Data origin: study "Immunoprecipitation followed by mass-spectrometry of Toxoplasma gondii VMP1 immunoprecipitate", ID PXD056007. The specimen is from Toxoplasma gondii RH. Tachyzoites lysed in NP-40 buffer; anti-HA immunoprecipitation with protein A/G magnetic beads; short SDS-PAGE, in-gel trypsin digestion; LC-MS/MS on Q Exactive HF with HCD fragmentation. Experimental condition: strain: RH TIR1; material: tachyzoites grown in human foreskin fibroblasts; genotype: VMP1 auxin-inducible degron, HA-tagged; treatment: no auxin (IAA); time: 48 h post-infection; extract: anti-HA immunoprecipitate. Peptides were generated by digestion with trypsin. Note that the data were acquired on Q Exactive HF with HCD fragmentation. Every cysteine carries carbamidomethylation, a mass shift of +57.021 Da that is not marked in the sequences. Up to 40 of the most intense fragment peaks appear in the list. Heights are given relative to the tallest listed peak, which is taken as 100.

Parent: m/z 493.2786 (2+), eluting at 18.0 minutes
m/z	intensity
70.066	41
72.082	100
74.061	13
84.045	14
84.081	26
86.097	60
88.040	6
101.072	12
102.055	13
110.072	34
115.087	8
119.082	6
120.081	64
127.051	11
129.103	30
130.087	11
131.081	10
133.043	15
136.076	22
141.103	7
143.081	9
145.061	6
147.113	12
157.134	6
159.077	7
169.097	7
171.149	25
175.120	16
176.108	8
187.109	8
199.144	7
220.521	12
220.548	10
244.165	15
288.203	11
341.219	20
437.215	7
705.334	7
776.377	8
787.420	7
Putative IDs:
1. VVCGLAAAPK (0.75)
2. VVGNM(+15.99)KPPK (0.10)
The fragments do not clearly separate these candidates.
Neutral mass: 984.543 Da
Identified fragments under the best match:
70.066	41	immonium P
72.082	100	immonium V
74.061	13	n/a
84.045	14	n/a
84.081	26	immonium K-NH3
86.097	60	immonium L/I
88.040	6	n/a
101.072	12	n/a
102.055	13	n/a
110.072	34	n/a
115.087	8	n/a
119.082	6	n/a
120.081	64	n/a
127.051	11	n/a
129.103	30	y1-H2O
130.087	11	y1-NH3
131.081	10	n/a
133.043	15	immonium C(cam)
136.076	22	n/a
141.103	7	n/a
143.081	9	n/a
145.061	6	n/a
147.113	12	y1
157.134	6	n/a
159.077	7	n/a
169.097	7	n/a
171.149	25	a2
175.120	16	n/a
176.108	8	n/a
187.109	8	n/a
199.144	7	b2
220.521	12	n/a
220.548	10	n/a
244.165	15	y2
288.203	11	n/a
341.219	20	n/a
437.215	7	n/a
705.334	7	n/a
776.377	8	n/a
787.420	7	y8